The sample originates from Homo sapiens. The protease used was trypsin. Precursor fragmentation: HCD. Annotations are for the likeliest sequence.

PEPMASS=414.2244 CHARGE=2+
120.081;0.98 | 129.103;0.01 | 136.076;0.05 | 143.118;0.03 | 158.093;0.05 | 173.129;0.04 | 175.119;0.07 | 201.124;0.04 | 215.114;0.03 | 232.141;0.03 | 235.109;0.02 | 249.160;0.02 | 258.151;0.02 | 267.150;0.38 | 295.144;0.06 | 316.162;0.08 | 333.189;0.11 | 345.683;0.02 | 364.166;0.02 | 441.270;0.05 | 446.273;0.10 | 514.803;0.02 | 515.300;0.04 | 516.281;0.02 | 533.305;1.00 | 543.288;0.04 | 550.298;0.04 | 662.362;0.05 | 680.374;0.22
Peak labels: 120.081 -> F immonium | 158.093 -> y1-NH3 | 173.129 -> int SI-CO | 175.119 -> y1 | 201.124 -> int SI | 215.114 -> y2-NH3 | 232.141 -> y2 | 235.109 -> int FS | 258.151 -> y5-H2O 2+ | 267.150 -> a2 | 295.144 -> b2 | 316.162 -> y3-NH3 | 333.189 -> y3 | 364.166 -> b3-H2O | 446.273 -> y4 | 515.300 -> y5-H2O | 516.281 -> y5-NH3 | 533.305 -> y5 | 662.362 -> y6-H2O | 680.374 -> y6
Best hit: FFSITGR
Estimated confidence: secure
Monoisotopic mass: 826.4337 Da
Backbone bonds with an ion: 6 of 6
Protein: Calcium homeostasis modulator protein 4 (CALHM4, Q5JW98)
Taxon: Homo sapiens
Neutral mass: 826.434 Da